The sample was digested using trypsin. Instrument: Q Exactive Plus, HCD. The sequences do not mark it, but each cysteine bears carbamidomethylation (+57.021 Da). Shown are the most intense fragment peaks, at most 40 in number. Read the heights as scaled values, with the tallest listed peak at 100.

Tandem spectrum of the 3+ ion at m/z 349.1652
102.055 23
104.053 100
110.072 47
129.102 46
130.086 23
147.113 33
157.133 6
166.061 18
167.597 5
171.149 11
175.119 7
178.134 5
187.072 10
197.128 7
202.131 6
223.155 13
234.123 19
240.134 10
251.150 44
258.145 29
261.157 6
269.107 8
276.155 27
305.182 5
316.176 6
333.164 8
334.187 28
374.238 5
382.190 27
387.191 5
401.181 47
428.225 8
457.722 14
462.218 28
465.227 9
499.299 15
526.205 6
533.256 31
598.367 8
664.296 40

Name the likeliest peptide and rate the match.
- MLHMAGEEK (99%)

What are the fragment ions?
147.113 = y1+; 276.155 = y2+; 462.218 = y4+; 533.256 = y5+; 664.296 = y6+; 401.181 = y7++; 457.722 = y8++; 382.190 = b3+; 129.102 = y1-H2O+; 130.086 = y1-NH3+; 258.145 = y2-H2O+; 387.191 = y3-H2O+; 187.072 = int GE; 223.155 = int LH-CO; 251.150 = int LH; 269.107 = int HM; 102.055 = immonium E; 104.053 = immonium M; 110.072 = immonium H

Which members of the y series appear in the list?
y1, y2, y4, y5, y6, y7 and y8.